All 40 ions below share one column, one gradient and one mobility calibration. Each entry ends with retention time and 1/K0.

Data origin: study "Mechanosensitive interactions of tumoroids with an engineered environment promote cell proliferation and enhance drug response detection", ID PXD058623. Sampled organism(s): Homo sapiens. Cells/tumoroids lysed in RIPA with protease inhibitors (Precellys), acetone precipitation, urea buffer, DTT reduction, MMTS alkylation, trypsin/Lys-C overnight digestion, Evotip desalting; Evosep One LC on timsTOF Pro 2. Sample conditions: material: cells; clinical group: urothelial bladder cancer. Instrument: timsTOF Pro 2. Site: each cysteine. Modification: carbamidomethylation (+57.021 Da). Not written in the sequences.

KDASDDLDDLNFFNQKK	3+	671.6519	29.6	0.918
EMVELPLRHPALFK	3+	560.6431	30.0	0.852
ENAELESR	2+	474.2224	7.5	0.782
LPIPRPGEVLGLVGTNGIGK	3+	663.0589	36.6	0.854
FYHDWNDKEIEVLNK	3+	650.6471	24.0	0.838
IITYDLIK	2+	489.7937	29.4	0.814
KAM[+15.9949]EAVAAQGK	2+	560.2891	4.9	0.837
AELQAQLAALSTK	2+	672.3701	29.3	0.974
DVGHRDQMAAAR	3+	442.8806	6.2	0.759
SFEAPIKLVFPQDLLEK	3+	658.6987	41.0	0.808
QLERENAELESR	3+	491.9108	9.5	0.771
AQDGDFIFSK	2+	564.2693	25.1	0.857
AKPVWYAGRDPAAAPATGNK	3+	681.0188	15.4	0.840
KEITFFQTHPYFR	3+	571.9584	27.1	0.856
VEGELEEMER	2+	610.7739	17.3	0.895
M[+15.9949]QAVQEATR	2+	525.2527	6.3	0.797
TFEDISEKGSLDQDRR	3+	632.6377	15.0	0.884
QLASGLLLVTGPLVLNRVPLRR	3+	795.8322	39.5	0.996
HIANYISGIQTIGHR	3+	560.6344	21.8	0.855
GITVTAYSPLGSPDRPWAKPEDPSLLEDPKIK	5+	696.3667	32.2	0.979
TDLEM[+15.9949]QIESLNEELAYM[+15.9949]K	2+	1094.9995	39.8	1.204
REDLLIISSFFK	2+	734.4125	41.3	0.997
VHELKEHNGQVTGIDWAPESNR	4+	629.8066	17.6	0.874
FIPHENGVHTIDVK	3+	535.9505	15.8	0.822
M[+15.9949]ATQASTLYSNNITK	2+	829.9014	17.2	1.019
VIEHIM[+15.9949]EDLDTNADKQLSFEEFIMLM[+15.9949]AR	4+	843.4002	39.0	1.026
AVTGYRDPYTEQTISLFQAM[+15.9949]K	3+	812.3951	31.7	1.047
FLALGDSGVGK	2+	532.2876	24.7	0.845
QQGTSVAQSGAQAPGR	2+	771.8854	8.1	0.965
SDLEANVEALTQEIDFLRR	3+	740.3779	41.4	0.948
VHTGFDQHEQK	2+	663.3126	6.2	0.937
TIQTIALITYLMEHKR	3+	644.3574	39.8	0.894
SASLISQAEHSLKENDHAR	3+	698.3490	20.8	0.917
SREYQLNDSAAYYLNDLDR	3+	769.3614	31.9	0.895
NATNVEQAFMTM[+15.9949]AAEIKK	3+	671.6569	36.6	0.877
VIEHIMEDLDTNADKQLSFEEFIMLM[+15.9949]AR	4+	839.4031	41.7	1.021
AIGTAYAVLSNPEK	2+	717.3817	24.9	1.041
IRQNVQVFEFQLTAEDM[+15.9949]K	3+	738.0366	31.4	0.942
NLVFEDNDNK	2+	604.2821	18.6	0.875
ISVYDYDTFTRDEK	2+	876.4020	25.6	1.042